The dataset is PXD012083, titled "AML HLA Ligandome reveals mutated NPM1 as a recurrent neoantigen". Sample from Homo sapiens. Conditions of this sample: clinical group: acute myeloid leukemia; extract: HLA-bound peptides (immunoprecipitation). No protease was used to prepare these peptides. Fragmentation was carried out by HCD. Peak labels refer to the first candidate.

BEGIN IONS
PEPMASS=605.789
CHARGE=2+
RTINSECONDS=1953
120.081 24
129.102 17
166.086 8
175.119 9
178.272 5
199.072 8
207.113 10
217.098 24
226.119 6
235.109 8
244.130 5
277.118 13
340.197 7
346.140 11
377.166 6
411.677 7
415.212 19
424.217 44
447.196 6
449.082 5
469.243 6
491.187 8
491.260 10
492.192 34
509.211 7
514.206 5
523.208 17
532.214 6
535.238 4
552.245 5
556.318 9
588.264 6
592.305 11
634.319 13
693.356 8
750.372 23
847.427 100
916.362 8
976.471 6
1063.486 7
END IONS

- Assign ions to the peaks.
  120.081  imm(F)
175.119  y1
207.113  a2
217.098  b2-H2O
235.109  b2
346.140  b3-H2O
415.212  y8-H2O^2
424.217  y8^2
491.260  y4
592.305  y5
693.356  y6
750.372  y7
847.427  y8
976.471  y9
1063.486  y10

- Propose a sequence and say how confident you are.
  {"FSEPGTTSTQR": 0.99}

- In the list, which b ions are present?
  b2.